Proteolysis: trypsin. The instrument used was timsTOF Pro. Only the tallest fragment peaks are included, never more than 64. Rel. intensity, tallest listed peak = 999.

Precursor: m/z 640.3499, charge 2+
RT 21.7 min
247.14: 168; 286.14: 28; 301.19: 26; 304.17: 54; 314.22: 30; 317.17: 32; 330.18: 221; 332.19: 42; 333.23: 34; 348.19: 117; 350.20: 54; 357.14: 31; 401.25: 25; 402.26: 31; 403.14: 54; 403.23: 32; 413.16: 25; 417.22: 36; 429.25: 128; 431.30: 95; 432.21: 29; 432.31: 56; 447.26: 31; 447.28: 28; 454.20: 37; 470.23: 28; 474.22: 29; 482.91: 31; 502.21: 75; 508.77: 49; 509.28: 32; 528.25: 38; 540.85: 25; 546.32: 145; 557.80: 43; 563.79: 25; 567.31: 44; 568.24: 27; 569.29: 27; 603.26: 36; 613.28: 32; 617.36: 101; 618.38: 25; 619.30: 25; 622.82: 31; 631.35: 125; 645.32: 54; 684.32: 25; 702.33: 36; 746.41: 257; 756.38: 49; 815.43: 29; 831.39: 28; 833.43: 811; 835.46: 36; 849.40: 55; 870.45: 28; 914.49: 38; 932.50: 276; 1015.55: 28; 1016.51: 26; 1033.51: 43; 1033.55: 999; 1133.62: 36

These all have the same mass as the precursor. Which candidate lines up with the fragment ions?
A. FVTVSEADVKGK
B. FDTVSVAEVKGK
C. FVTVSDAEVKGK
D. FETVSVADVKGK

FVTVSEADVKGK (A).

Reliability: 99%
Matched peaks: y10 1033.55 | y8 833.43 | y9 932.50 | y7 746.41 | b3-H2O 330.18 | b2 247.14 | y5 546.32 | b4-H2O 429.25 | precursor-H2O++ 631.35 | b3 348.19 | y6 617.36 | y4 431.30 | b8 849.40 | int(SEAD) 403.14 | b6-H2O 645.32 | y10-NH3++ 508.77 | y9-H2O 914.49 | y8++ 417.22 | b4 447.26 | y3-H2O 314.22 | y8-H2O 815.43 | int(ADV) 286.14 | b8-H2O 831.39 | y10-H2O 1015.55 | y10-NH3 1016.51